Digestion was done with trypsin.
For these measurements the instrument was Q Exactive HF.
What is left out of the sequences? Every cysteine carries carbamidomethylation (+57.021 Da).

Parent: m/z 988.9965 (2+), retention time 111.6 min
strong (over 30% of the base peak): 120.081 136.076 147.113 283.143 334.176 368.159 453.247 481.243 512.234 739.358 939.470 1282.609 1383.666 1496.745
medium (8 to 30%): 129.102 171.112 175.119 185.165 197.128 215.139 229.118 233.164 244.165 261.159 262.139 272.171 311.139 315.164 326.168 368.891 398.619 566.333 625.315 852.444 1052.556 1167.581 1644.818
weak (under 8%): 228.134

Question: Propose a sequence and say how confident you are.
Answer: IGYFLTDDLSLNLSYDK 99%

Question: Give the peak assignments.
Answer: F immonium = 120.081 | y(1)-H2O = 129.102 | Y immonium = 136.076 | y(1) = 147.113 | b(2) = 171.112 | int(LT-H2O) = 197.128 | int(LT) = 215.139 | int(LN) = 228.134 | int(DL) = 229.118 | int(FL-CO) = 233.164 | int(FL) = 261.159 | y(2) = 262.139 | int(YF-CO) = 283.143 | int(YF) = 311.139 | int(SLN) = 315.164 | b(3) = 334.176 | int(GYF) = 368.159 | a(4) = 453.247 | b(4) = 481.243 | y(4) = 512.234 | y(5) = 625.315 | y(6) = 739.358 | y(7) = 852.444 | y(8) = 939.470 | y(9) = 1052.556 | y(10) = 1167.581 | y(11) = 1282.609 | y(12) = 1383.666 | y(13) = 1496.745

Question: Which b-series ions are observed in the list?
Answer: b2, b3 and b4.

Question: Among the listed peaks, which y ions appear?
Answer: y1, y2, y4, y5, y6, y7, y8, y9, y10, y11, y12 and y13.

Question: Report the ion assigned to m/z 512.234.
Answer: Identity of m/z 512.234: y(4) - the last 4 residues (SYDK), charge 1+.

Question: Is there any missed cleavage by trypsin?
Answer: No, none.